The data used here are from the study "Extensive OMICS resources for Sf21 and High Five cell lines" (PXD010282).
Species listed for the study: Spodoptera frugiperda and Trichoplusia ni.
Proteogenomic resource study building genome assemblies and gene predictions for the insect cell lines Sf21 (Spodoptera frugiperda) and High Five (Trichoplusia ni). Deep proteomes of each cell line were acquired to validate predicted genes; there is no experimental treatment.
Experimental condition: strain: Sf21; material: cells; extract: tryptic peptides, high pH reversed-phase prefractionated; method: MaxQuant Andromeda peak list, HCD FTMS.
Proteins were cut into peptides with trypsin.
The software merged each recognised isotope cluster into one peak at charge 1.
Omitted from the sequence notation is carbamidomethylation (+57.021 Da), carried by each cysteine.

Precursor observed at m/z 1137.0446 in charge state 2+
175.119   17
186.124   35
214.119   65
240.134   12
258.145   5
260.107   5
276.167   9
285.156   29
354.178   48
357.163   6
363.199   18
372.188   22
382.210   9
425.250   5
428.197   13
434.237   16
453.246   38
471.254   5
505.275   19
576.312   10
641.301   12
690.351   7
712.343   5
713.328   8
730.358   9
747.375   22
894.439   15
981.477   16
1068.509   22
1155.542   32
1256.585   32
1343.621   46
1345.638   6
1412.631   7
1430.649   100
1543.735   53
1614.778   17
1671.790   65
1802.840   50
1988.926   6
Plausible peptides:
1. NVASVMGALSSTSSSFGNAAASTR (99%)
Calculated mass: 2272.0754 Da; Share of listed intensity explained: 94%; Backbone bonds with an ion: 22 of 23; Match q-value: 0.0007
Explained peaks: {"175.119": "y1", "276.167": "y2", "363.199": "y3", "434.237": "y4", "505.275": "y5", "576.312": "y6", "690.351": "y7", "747.375": "y8", "894.439": "y9", "981.477": "y10", "1068.509": "y11", "1155.542": "y12", "1256.585": "y13", "1343.621": "y14", "1430.649": "y15", "1543.735": "y16", "1614.778": "y17", "1671.790": "y18", "1802.840": "y19", "1988.926": "y21", "214.119": "b2", "285.156": "b3", "372.188": "b4", "471.254": "b5", "730.358": "b8", "1412.631": "y15-H2O", "354.178": "b4-H2O", "453.246": "b5-H2O", "712.343": "b8-H2O", "713.328": "b8-NH3", "186.124": "a2", "240.134": "internal-VAS-H2O", "258.145": "internal-VAS", "260.107": "internal-MGA"}